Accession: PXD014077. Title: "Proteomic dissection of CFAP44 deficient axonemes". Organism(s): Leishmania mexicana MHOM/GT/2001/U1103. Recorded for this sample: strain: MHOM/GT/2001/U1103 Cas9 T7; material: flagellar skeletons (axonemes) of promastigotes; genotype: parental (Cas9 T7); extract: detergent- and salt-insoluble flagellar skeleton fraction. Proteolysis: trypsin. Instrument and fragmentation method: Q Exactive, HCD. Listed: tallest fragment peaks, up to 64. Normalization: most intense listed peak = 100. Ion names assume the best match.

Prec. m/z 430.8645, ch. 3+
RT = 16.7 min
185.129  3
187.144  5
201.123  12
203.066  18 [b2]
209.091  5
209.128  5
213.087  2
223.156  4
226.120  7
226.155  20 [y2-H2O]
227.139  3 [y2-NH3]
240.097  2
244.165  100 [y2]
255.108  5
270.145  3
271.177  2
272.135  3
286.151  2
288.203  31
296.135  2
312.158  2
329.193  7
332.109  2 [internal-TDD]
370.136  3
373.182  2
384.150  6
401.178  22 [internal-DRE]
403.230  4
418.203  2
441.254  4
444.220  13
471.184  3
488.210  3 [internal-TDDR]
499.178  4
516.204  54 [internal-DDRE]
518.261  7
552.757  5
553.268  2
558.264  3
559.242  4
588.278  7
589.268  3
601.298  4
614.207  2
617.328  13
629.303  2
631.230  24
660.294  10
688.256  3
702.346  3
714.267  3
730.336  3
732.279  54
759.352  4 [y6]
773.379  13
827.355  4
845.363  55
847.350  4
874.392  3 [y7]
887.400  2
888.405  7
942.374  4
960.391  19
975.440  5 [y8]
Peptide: SDLTDDREDPK
Probability correct: 0.98
PTMs: none
Formula: C51H83N15O24
Calculated monoisotopic mass: 1289.5735 Da
Explained intensity: 37%
Source protein: Eukaryotic translation initiation factor 5,putative (LMXM_33_0350, E9B4K3)
Position in protein: 196-206
Residues the ladder does not order: S1-D2, D6-D9, P10-K11